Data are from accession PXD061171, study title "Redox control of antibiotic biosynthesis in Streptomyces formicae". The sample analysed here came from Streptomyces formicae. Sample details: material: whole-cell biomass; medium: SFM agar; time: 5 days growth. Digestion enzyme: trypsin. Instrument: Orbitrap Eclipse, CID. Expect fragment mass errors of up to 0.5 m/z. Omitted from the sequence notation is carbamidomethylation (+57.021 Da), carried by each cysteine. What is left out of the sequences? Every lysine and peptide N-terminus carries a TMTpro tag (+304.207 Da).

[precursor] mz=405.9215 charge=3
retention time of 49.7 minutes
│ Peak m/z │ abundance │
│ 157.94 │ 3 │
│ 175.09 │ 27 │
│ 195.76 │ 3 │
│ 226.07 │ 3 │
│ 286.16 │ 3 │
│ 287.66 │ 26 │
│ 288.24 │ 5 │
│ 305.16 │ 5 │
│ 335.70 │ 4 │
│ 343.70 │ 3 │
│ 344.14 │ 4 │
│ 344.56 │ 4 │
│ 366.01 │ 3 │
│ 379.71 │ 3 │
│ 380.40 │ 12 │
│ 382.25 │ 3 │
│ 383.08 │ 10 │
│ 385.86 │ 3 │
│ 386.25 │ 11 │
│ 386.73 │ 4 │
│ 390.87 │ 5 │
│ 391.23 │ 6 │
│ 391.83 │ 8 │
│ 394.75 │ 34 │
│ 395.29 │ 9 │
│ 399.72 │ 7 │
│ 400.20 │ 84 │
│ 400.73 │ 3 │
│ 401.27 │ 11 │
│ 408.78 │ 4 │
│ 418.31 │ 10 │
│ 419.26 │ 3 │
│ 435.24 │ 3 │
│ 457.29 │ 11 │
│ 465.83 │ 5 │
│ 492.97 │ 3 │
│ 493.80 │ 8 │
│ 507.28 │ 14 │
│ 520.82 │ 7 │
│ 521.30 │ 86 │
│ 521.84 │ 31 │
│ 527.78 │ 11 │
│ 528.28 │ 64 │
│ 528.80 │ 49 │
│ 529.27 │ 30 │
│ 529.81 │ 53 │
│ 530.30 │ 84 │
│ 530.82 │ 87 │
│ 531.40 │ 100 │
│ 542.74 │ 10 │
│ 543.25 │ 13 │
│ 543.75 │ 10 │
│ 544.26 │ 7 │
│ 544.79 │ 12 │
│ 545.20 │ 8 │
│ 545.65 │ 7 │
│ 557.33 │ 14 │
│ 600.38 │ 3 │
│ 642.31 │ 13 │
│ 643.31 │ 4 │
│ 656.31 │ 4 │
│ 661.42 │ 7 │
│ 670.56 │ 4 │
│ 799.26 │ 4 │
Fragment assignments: 175.09 (y1 +R), 400.20 (y3 +PQ), 642.31 (y5 +LE), 418.31 (b1 +I), 287.66 (b2^2+ +R), 408.78 (b4^2+ +LE), 457.29 (b5^2+ +P), 521.30 (b6^2+ +Q), 286.16 (y2-17), 383.08 (y3-17), 557.33 (b2-17), 419.26 (b1 13C), 643.31 (y5 13C)
Proposed peptide: IRLEPQR
Estimated probability: 0.99
Elemental formula: C47[13C]7H95N15[15N]2O14
Calculated mass: 1214.7420 Da
Precursor error: +0.6 ppm
Bond coverage: 5 of 6
Protein match: Catalase-peroxidase (katG, A0A291Q0V3)
Protein positions: 498-504
Protein's organism: Streptomyces formicae
Precursor neutral mass: 1214.743 Da
Order not fixed by the main ion series: L3-E4